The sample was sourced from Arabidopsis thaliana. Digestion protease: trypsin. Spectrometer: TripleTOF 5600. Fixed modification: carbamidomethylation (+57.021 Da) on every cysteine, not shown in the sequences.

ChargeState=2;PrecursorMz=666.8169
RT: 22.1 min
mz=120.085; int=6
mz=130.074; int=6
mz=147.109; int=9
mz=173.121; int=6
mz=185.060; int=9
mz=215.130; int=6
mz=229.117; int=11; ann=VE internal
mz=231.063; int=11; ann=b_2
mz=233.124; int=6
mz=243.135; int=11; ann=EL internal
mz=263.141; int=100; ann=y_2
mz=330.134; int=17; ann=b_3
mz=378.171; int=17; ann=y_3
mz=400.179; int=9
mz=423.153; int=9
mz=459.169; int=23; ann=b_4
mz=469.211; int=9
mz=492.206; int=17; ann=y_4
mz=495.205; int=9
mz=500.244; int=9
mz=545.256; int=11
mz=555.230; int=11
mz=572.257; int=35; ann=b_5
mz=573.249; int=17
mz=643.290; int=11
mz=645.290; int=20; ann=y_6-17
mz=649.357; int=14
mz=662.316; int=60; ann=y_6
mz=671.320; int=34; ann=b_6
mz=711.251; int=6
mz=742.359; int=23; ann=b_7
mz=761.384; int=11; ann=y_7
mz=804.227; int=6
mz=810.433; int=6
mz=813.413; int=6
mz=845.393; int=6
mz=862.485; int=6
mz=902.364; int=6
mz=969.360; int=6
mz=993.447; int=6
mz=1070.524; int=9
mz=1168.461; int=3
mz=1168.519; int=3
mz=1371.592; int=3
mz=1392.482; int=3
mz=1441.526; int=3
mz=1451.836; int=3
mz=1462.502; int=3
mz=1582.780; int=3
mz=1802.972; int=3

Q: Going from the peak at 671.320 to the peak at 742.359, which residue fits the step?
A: A residue mass of 71.037, that of alanine (A), matches the observed gap of 71.039.

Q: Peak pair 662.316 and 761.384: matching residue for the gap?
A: The step is 99.068; valine (V) has residue mass 99.068 and matches it.

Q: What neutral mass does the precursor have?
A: First m/z − 1.00728, then × 2: 1331.619 Da.

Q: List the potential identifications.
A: {"DDVELVAVNDPF": "99%"}

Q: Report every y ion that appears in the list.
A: y2, y3, y4, y6 and y7.

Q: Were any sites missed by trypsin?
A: No, none.

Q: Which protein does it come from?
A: Glyceraldehyde-3-phosphate dehydrogenase GAPC2, cytosolic (GAPC2, Q9FX54), residues 28 to 39; it is shared, with other genes numbering 3.